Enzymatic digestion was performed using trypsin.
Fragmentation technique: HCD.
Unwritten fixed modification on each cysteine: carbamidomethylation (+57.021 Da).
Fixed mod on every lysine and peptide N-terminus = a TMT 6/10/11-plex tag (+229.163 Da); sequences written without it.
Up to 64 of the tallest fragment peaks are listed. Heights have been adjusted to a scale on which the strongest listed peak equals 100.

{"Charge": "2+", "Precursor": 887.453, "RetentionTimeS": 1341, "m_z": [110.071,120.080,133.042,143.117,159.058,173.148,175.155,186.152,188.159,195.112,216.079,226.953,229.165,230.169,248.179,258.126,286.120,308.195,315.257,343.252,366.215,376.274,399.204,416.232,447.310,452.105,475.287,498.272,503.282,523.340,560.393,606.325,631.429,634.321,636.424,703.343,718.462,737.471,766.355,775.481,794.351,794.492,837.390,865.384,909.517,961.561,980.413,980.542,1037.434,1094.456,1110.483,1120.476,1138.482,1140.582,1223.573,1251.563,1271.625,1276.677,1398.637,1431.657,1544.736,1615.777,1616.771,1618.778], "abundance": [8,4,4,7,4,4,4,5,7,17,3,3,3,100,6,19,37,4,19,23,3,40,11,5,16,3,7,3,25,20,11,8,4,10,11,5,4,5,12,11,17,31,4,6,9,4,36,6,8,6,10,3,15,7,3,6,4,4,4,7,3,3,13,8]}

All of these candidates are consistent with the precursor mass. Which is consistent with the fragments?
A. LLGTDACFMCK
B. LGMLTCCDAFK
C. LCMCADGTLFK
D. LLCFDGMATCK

C, LCMCADGTLFK.

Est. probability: 99%
Assigned peaks: 120.080 [immonium F], 133.042 [immonium C(cam)], 230.169 [tag ion], 315.257 [a1], 343.252 [b1], 376.274 [y1], 452.105 [internal CMC], 475.287 [a2], 503.282 [b2], 523.340 [y2], 606.325 [a3], 634.321 [b3], 636.424 [y3], 737.471 [y4], 766.355 [a4], 794.351 [b4], 794.492 [y5], 837.390 [a5], 865.384 [b5], 909.517 [y6], 980.413 [b6], 1037.434 [b7], 1110.483 [a8], 1120.476 [b8-H2O], 1138.482 [b8], 1140.582 [y8], 1223.573 [a9], 1251.563 [b9], 1271.625 [y9], 1398.637 [b10], 1431.657 [y10]